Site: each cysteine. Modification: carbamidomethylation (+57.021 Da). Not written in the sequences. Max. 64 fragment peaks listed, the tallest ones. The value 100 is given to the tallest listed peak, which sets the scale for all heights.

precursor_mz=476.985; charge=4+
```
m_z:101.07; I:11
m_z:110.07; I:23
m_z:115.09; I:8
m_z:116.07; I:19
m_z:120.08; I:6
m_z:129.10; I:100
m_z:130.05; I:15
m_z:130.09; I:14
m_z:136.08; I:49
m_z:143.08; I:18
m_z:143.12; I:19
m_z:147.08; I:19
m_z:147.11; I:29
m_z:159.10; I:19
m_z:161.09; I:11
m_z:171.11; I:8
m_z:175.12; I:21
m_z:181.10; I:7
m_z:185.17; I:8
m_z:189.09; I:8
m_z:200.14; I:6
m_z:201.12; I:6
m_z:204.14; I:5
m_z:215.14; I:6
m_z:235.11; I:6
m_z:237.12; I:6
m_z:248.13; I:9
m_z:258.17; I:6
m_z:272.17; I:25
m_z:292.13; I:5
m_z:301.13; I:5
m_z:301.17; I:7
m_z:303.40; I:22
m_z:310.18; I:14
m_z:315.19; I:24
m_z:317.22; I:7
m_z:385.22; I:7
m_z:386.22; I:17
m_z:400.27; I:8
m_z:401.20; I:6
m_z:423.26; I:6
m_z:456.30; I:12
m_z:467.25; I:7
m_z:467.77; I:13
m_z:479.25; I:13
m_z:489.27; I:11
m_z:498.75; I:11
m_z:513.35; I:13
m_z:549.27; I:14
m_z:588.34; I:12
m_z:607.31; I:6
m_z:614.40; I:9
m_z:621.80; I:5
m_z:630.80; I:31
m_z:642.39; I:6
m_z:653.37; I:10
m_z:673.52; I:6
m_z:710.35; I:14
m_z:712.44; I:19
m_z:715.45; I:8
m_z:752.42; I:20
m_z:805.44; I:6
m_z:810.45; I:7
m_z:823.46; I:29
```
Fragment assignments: 136.08 (immonium Y) | 272.17 (y2+) | 110.07 (immonium H) | 175.12 (y1+) | 513.35 (y4+) | 161.09 (a2+) | 101.07 (immonium Q) | 614.40 (y5+) | 189.09 (b2+) | 400.27 (y3+) | 715.45 (y6+)
Putative peptide: STYQAHGENSDTTLKPR, 90%
Modifications: none; Matched intensity: 21%; Source protein: Glutamine synthetase 1, mitochondrial (Gs1, P20477); Location: 102-118; Precursor neutral mass: 1903.911 Da; Stretches of unproven order: S1-T2, Y3-D11

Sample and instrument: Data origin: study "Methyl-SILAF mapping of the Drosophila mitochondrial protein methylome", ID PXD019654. Origin (species): Drosophila melanogaster. enzyme=trypsin. Ion dissociation was performed by HCD.